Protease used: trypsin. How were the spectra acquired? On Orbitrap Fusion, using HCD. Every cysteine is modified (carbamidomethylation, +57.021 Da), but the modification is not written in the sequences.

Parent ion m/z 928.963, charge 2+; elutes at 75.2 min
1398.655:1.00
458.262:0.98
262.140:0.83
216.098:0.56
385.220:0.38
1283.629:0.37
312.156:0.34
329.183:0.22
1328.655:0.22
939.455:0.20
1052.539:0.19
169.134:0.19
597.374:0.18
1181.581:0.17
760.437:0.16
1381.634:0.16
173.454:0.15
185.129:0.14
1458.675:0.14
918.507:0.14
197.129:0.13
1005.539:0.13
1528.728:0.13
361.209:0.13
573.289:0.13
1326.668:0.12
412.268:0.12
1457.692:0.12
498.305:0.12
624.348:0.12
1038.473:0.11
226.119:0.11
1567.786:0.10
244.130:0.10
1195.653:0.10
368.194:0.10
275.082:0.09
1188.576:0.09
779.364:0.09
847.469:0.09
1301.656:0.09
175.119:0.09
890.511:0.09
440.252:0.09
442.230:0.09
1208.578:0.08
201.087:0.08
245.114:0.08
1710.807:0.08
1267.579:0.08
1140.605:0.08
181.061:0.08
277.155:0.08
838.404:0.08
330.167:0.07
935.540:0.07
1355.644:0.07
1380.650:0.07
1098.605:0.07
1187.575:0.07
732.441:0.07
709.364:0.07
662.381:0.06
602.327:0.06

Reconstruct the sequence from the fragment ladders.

The precursor, m/z 928.963 with charge state 2+, has neutral mass 1855.911 Da.

Stepping through the y ions from the C-terminus, beginning from water plus a proton (19.018):
y? 709.364: +690.346 = a gap, not read here
y? 838.404: +129.040 = E
y? 939.455: +101.051 = T
y? 1052.539: +113.084 = L/I
y? 1181.581: +129.042 = E
y? 1328.655: +147.074 = F
y? 1457.692: +129.037 = E
y? 1528.728: +71.036 = A
Delta mass, final y ion to intact peptide (MH+): 328.19 = a gap, not read here

Start at 1.007 (a proton) and follow the b series from the N-terminus:
b2 216.098: +215.091 = perhaps N + T, or Q + S (order unknown)
b3 329.183: +113.085 = L/I
b? 1710.807: +1381.624 = a gap, not read here
MH+ less water exceeds the last b ion by 128.10, corresponding to K

Between the cleavages of b 1710.807 and y 709.364, by the precursor mass: 562.25 = a gap, not read here

Partial sequence: (215.091 Da)LAEFELTE(562.25 Da)K. L stands for leucine or isoleucine, which have the same mass.

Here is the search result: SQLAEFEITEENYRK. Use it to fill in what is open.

215.091 = SQ (calculated 215.091)
562.25 = ENYR (calculated 562.250)
Its calculated mass is 1855.895 Da, and the precursor gives 1855.911.

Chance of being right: 90%
Labelled peaks:
- b2, 216.098
- b3-NH3, 312.156
- b3, 329.183
- y10, 1328.655
- y7, 939.455
- y8, 1052.539
- y9, 1181.581
- y12, 1528.728
- y11, 1457.692
- int. QLAE, 442.230
- b14, 1710.807
- y6, 838.404
- y5, 709.364
Probable co-eluting peptide: RLDLVYSASYDDPVDK [z=2] - y2 262.140, y3 361.209, b3 385.220, y4 458.262, b4 498.305, y5 573.289, b5 597.374, b6 760.437, b7 847.469, b8 918.507, b9 1005.539, b11 1283.629, b12 1398.655